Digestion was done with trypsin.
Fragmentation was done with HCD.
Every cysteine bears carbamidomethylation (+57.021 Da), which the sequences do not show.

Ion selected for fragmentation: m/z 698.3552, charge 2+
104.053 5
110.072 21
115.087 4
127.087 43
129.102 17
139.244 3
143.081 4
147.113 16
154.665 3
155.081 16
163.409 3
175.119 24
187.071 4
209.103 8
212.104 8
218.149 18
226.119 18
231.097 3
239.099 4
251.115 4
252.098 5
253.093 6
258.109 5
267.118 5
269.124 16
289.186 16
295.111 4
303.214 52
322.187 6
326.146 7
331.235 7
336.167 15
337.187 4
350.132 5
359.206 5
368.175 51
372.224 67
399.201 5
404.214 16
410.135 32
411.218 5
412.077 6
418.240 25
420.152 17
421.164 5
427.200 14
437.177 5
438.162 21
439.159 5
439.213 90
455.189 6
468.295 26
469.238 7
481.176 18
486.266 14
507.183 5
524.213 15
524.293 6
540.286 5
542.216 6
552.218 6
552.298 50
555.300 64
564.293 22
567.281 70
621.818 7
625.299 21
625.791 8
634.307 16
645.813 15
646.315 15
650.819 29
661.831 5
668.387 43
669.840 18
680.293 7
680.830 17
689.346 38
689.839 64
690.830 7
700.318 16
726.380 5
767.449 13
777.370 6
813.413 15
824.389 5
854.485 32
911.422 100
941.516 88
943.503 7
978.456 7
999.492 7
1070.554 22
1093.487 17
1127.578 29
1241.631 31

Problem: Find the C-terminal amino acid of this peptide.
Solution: K, that is, lysine.

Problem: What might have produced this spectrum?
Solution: GPNGESSVIHDRK (confidence 99%)

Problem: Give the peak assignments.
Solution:
y8: 941.516
precursor-NH3++: 689.839
y4: 555.300
y2: 303.214
y5: 668.387
a2: 127.087
precursor-H2O++: 689.346
y7: 854.485
y11: 1241.631
y10: 1127.578
y3: 418.240
y9: 1070.554
y10++: 564.293
b12++: 625.299
H immonium: 110.072
b5-NH3: 438.162
y12++: 669.840
y1-H2O: 129.102
b11: 1093.487
y1: 147.113
b2: 155.081
b3: 269.124
b6-H2O: 524.213
y6: 767.449
int PN: 212.104
b4: 326.146
b10: 978.456
b6: 542.216
int HD: 253.093
b5: 455.189
b5-H2O: 437.177
b3-NH3: 252.098
int GE: 187.071
b3-H2O: 251.115

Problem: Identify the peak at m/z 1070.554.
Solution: m/z 1070.554 corresponds to y9, i.e. the last 9 residues (ESSVIHDRK), charge 1+.

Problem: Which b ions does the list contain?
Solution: b2, b3, b4, b5, b6, b10, b11 and b12.

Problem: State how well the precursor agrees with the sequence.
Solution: Expected m/z 698.3524; deviation +4.0 ppm.

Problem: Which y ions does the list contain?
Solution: y1, y2, y3, y4, y5, y6, y7, y8, y9, y10, y11 and y12.